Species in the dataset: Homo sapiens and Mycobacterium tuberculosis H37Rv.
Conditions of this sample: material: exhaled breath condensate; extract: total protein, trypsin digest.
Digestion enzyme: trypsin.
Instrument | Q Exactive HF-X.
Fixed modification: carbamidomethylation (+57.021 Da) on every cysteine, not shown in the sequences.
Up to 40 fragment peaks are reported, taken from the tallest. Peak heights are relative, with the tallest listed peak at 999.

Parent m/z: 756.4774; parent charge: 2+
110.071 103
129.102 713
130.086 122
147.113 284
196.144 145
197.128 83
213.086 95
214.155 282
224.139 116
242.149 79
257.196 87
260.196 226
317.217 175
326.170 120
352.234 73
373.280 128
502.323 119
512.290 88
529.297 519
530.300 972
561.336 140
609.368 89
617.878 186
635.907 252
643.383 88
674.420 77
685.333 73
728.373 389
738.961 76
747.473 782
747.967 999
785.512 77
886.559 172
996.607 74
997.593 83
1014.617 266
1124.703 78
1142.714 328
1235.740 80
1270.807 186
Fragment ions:
m/z 747.97: parent-NH3++
m/z 747.47: parent-H2O++
m/z 129.10: y1-H2O
m/z 1142.71: y10
m/z 147.11: y1
m/z 214.16: a2
m/z 1014.62: y9
m/z 635.91: y11++
m/z 260.20: y2
m/z 1270.81: y11
m/z 617.88: b11-H2O++
m/z 886.56: y8
m/z 561.34: b10-H2O++
m/z 373.28: y3
m/z 130.09: y1-NH3
m/z 502.32: y4
m/z 224.14: b2-H2O
m/z 609.37: b5-NH3
m/z 257.20: int(KK)
m/z 997.59: y9-NH3
m/z 1235.74: b11-NH3
m/z 242.15: b2
m/z 1124.70: y10-H2O
m/z 785.51: y7
m/z 674.42: b12-H2O++
m/z 996.61: y9-H2O
m/z 352.23: b3-H2O
Possible peptides:
1. QIKKQTALVELLK: 0.99
Molecular formula: C69H126N18O19
Calculated monoisotopic mass: 1510.9447 Da
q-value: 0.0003
Source protein: Albumin (ALB, P02769)
Position in protein: 545-557
Species: Bos taurus
Precursor neutral mass: 1510.940 Da
Order not shown by the fragments: Q1-I2, A7-V9